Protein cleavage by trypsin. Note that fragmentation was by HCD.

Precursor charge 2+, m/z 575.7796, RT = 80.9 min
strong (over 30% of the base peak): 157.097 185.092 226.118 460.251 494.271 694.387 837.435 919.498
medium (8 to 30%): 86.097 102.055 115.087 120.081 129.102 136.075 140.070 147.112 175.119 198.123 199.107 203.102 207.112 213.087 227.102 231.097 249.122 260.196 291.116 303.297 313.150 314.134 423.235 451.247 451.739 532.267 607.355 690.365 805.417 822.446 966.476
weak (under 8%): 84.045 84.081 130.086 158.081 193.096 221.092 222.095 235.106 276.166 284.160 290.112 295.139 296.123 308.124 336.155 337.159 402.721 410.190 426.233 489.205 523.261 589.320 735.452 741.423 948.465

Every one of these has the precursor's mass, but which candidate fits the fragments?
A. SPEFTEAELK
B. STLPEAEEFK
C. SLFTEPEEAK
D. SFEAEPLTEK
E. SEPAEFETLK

The answer is A, SPEFTEAELK.

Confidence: 90%
Annotated peaks:
E-H2O immonium	84.045
K-NH3 immonium	84.081
L/I immonium	86.097
E immonium	102.055
F immonium	120.081
y1-H2O	129.102
y1-NH3	130.086
y1	147.112
a2	157.097
b2	185.092
y2	260.196
b3-H2O	296.123
b3	314.134
y9-H2O²⁺	523.261
y9²⁺	532.267
y5	589.320
y6	690.365
y7	837.435
y8-H2O	948.465
y8	966.476
Further peaks fit a co-eluting peptide: ETPQSLAFTR [z=2] - y1 175.119, b2 231.097, y2 276.166, y3 423.235, y4 494.271, y5 607.355, y6 694.387, y7 822.446, y8 919.498